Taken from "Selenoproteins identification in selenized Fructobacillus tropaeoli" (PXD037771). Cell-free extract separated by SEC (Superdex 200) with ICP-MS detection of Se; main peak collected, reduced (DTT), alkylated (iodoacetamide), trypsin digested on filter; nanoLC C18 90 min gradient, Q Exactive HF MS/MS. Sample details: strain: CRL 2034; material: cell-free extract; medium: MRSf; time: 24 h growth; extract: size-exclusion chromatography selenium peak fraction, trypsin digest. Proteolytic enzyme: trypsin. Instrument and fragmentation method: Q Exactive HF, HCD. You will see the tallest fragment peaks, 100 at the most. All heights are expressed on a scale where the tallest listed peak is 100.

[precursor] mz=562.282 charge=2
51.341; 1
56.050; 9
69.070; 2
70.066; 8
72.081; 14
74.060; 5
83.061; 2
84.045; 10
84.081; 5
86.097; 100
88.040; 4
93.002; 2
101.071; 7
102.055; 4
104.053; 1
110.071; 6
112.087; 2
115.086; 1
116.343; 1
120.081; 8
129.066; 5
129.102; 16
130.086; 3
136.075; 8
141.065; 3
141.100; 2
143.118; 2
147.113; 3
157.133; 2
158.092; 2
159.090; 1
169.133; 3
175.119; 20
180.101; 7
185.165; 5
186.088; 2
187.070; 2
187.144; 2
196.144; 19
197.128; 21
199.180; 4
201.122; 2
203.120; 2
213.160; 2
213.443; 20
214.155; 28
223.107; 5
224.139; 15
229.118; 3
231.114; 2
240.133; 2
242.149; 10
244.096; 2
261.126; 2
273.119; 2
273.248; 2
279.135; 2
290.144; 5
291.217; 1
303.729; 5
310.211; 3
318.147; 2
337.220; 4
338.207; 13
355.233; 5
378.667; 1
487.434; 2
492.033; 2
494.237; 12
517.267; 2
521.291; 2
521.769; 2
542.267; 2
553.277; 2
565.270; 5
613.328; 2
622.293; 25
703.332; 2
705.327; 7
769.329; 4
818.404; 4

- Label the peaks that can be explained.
  imm(Q-NH3): 84.045
imm(L/I): 86.097
imm(D): 88.040
a1: 101.071
imm(M): 104.053
imm(R-NH3): 112.087
imm(F): 120.081
int(GA): 129.066
y1-NH3: 158.092
y1: 175.119
int(GAG): 186.088
a2: 214.155
b2-H2O: 224.139
b2: 242.149
int(LM(+15.99)): 261.126
y2-NH3: 273.119
y2: 290.144
int(LM(+15.99)G): 318.147
b3-H2O: 337.220
b3-NH3: 338.207
b3: 355.233
y4: 494.237
b5-NH3: 542.267
prec-H2O(2+): 553.277
y5: 565.270
y6: 622.293
y7-CH4SO: 705.327
y7: 769.329

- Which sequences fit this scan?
  QLLM(+15.99)GAGFDR
ID confidence: almost certain, 99%

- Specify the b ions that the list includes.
  b2 and b3.

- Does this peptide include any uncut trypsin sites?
  No.

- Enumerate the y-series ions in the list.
  y1, y2, y4, y5, y6 and y7.